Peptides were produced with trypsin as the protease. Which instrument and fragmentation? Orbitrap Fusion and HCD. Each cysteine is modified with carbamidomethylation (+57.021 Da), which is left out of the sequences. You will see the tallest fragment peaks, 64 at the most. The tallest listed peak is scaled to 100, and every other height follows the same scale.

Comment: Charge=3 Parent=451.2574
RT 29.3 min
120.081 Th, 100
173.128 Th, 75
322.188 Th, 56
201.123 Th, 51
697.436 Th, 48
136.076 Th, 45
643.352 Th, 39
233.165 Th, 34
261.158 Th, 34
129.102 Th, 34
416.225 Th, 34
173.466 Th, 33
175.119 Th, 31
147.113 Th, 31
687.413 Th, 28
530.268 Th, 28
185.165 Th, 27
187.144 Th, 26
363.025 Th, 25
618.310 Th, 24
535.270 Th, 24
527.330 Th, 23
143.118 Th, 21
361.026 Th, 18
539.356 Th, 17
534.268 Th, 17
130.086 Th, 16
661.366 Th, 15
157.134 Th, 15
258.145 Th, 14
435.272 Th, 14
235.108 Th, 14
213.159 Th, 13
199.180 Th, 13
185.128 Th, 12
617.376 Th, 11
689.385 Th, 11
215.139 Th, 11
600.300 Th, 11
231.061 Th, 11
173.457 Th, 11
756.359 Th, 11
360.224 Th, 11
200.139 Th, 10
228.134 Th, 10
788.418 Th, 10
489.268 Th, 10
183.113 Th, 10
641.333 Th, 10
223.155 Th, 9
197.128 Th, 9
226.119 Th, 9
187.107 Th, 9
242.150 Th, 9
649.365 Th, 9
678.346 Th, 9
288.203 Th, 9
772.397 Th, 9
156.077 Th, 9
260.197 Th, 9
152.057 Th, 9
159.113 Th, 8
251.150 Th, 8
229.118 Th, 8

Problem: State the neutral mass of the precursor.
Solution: Applying (m/z − 1.00728) × 3 yields 1350.750 Da.

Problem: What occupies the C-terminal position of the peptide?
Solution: It is lysine (K).

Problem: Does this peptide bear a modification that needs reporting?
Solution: No reportable modification.

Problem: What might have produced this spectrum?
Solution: IAHLISVEEVNK (0.99)

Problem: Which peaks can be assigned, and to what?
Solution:
- y1, 147.113
- y2, 261.158
- y3, 360.224
- y4, 489.268
- y5, 618.310
- b2, 185.128
- b3, 322.188
- b4, 435.272
- y1-H2O, 129.102
- y1-NH3, 130.086
- y5-H2O, 600.300
- b6-H2O, 617.376
- a2, 157.134

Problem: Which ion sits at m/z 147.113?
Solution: m/z 147.113 represents y1, namely the last residue (K), charge 1+.